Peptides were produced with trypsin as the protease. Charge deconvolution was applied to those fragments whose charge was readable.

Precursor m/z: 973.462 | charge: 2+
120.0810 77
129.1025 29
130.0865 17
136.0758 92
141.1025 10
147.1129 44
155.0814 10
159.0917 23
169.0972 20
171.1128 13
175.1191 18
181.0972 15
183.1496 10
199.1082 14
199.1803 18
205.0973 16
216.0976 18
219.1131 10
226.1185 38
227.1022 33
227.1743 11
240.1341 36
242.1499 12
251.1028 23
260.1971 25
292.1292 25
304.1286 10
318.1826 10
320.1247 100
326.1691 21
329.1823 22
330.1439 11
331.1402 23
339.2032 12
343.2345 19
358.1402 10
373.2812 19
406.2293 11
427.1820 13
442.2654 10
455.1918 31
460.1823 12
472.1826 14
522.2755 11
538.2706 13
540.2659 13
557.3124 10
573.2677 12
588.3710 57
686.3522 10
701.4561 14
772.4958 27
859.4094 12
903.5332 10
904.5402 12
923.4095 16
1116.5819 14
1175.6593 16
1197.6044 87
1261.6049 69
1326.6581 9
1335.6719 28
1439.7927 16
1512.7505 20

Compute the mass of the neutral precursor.
1944.909 Da, the result of (m/z minus 1.00728) times 2.

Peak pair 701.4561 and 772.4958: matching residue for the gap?
Measured gap 71.0397 versus residue mass 71.0371: a match to alanine (A).

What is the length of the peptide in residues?
17 residues long.

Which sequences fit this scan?
FGDYQC[Carbamidomethyl]NSAMAISQLLK
Confidence: 0.99

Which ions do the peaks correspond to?
| m/z | ion |
|---|---|
| 120.0810 | F immonium |
| 129.1025 | y(1)-H2O |
| 130.0865 | y(1)-NH3 |
| 136.0758 | Y immonium |
| 147.1129 | y(1) |
| 205.0973 | b(2) |
| 260.1971 | y(2) |
| 292.1292 | a(3) |
| 320.1247 | b(3) |
| 329.1823 | ISQ internal |
| 373.2812 | y(3) |
| 442.2654 | ISQL internal |
| 588.3710 | y(5) |
| 701.4561 | y(6) |
| 772.4958 | y(7) |
| 903.5332 | y(8) |
| 1335.6719 | y(12) |

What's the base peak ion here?
m/z 320.1247: b(3), the first 3 residues (FGD), charge 1+.